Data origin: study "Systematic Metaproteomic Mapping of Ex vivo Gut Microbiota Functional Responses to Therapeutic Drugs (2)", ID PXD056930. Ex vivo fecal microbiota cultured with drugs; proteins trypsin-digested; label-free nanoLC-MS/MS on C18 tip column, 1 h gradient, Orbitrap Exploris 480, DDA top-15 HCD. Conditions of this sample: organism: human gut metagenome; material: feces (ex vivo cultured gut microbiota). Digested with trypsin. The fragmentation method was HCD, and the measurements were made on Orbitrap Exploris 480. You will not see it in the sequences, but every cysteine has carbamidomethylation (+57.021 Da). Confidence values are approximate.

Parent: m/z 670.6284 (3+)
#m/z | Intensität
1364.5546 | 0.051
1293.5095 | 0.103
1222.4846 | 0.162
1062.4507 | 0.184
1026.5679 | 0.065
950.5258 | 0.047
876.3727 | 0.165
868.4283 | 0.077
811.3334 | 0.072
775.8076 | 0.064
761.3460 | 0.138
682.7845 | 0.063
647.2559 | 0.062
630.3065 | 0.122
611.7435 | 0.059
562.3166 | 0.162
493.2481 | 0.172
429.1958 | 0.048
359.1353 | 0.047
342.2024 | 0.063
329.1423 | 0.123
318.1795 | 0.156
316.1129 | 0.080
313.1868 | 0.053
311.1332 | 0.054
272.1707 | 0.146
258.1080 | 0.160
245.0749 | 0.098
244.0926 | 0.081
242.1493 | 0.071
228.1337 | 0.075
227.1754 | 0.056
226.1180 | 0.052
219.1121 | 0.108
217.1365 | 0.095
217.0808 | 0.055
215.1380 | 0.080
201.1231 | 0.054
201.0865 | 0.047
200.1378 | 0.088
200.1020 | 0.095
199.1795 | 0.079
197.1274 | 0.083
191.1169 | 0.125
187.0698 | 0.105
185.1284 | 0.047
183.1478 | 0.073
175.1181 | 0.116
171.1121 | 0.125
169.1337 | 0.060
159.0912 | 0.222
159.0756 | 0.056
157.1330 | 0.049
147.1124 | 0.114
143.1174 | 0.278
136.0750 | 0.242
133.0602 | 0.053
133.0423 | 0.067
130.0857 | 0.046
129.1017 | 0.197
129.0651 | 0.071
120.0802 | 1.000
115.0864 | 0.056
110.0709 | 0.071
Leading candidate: GLFAAGEAACWDMHGFNR (prob. 99%)
Modifications: only the fixed ones
Chemical formula: C88H124N26O25S2
Mass error: -1.9 ppm
Intensity explained: 61%
Backbone bonds with an ion: 13 of 17
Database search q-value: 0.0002
Stretches of unproven order: G1-L2, G6-E7, G15-N17
Ions assigned:
120.0802 → imm. F
143.1174 → a2
159.0912 → imm. W
1062.4507 → y8
493.2481 → y4
876.3727 → y7
1222.4846 → y9
258.1080 → internal AGE
318.1795 → b3
761.3460 → y6
191.1169 → internal FA-CO
171.1121 → b2
329.1423 → internal AAGE
630.3065 → y5
175.1181 → y1
219.1121 → internal FA
187.0698 → internal GE
1293.5095 → y10
200.1020 → internal AAG
811.3334 → y14 2+
129.0651 → internal AG
110.0709 → imm. H
133.0423 → imm. C(cam)
775.8076 → y13 2+
682.7845 → y11 2+
647.2559 → y10 2+
611.7435 → y9 2+
159.0756 → internal GE-CO
1364.5546 → y11
201.0865 → internal EA